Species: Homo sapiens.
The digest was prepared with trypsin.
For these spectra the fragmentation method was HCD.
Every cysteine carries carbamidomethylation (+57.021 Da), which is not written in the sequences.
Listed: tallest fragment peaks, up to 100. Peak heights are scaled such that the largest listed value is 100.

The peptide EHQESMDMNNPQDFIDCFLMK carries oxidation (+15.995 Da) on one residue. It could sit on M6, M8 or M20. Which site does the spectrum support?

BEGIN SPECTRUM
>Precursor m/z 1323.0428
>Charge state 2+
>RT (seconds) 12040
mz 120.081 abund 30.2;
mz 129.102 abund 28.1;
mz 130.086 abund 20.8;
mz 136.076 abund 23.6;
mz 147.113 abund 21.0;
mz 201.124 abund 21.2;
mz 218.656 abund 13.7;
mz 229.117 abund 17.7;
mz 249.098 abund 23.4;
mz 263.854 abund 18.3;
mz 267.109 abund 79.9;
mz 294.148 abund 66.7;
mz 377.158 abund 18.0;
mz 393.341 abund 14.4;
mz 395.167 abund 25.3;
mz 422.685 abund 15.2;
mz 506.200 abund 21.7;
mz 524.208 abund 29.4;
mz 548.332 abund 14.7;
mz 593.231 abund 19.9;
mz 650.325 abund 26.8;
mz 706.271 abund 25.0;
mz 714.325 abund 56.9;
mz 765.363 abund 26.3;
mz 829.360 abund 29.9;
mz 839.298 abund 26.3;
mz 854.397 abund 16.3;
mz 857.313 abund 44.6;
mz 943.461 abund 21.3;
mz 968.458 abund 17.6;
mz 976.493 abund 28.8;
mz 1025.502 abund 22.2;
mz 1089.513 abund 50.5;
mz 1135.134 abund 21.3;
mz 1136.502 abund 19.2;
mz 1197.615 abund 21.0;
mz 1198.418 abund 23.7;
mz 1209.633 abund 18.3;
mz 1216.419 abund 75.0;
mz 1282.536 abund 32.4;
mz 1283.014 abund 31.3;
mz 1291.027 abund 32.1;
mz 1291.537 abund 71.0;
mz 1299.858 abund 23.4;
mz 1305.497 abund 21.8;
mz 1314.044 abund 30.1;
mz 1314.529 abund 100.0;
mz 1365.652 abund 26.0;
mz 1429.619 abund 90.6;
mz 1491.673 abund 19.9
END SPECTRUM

The peptide is EHQESMDMNNPQDFIDCFLM[Oxidation]K; the site is M20. The site that agrees with y2 at 294.148, y5 at 714.325 and y8 at 1089.513 is M20 and not M8. What is seen for y2 at 294.148, y5 at 714.325 and y8 at 1089.513 fits M20 and does not fit M6.

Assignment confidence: 0.99
Peak assignments:
immonium F 120.081
y1-H2O 129.102
y1-NH3 130.086
y1 147.113
internal-ID-CO 201.124
internal-ID 229.117
b2-H2O 249.098
b2 267.109
y2 294.148
b3-H2O 377.158
b3 395.167
b4-H2O 506.200
b4 524.208
b5-H2O 593.231
y5 714.325
y6-CH4SO 765.363
y6 829.360
b7-H2O 839.298
b7 857.313
y8 1089.513
b10-H2O 1198.418
p-H2O 2+ 1314.044
p-NH3 2+ 1314.529
y11-CH4SO 1365.652